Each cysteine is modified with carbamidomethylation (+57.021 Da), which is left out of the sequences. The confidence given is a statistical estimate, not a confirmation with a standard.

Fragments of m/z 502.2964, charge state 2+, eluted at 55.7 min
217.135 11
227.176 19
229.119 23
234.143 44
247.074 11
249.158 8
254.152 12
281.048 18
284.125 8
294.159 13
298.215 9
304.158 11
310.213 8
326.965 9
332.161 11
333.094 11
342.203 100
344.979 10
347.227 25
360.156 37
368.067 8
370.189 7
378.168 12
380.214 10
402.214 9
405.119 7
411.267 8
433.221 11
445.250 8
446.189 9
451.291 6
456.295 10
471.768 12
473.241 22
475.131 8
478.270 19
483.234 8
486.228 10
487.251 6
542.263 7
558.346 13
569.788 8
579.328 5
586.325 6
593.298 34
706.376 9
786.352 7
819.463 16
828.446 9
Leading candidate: ALLLDMISK
Confidence: 0.99
Modifications: none | Molecular formula: C45H82N10O13S | Share of listed intensity explained: 46% | Bond coverage: 6 of 8 | Observed mass: 1002.578 Da | Stretches of unproven order: A1-L2, S8-K9
Assignments: 342.203: int(LLD), 234.143: y2, 360.156: int(LDM), 593.298: y5, 347.227: y3, 473.241: int(LLDM), 478.270: y4, 819.463: y7, 332.161: int(MIS), 298.215: b3, 706.376: y6

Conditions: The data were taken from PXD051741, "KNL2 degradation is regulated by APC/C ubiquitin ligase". This sample is of Arabidopsis thaliana origin. Sample details: extract: IgG bead affinity purification, in-gel tryptic digest. enzyme=trypsin. Note that the instrument was maXis.